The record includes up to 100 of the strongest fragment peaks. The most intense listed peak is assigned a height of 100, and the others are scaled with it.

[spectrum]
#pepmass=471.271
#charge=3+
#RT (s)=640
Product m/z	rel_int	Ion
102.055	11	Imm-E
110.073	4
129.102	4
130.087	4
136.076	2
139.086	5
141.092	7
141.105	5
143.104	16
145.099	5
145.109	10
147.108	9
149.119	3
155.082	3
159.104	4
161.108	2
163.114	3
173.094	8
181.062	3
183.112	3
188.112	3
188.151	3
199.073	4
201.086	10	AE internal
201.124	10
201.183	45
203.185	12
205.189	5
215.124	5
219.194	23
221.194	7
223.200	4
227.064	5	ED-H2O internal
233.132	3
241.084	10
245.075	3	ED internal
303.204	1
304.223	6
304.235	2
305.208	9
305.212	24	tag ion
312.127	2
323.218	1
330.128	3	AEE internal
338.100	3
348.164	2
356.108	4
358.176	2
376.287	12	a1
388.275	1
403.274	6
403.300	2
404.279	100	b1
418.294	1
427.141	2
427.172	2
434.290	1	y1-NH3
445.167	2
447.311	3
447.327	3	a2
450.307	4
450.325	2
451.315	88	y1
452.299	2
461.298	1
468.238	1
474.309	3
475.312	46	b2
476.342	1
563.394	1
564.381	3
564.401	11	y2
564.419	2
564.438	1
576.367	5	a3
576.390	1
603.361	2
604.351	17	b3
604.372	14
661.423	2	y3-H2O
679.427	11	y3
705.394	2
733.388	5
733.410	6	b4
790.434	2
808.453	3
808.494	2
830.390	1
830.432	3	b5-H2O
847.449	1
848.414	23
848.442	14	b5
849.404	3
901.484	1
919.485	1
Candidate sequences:
* (+304.21)-VAEEDLK(+304.21) (high)
Chemical formula: C48[13C]14H106N14[15N]2O20 | Monoisotopic mass: 1410.8180 Da | Share of listed intensity explained: 50% | Bond coverage: 6 of 6 | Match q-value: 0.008 | Precursor neutral mass: 1410.791 Da

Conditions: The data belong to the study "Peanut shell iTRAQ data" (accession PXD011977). The sample originates from Arachis hypogaea. Recorded for this sample: run type: fraction series; material: shell; extract: high-pH reversed-phase peptide fraction; itraq channels: mixed treatment conditions. The proteins had been digested by trypsin. What were the spectra measured on? TripleTOF 5600.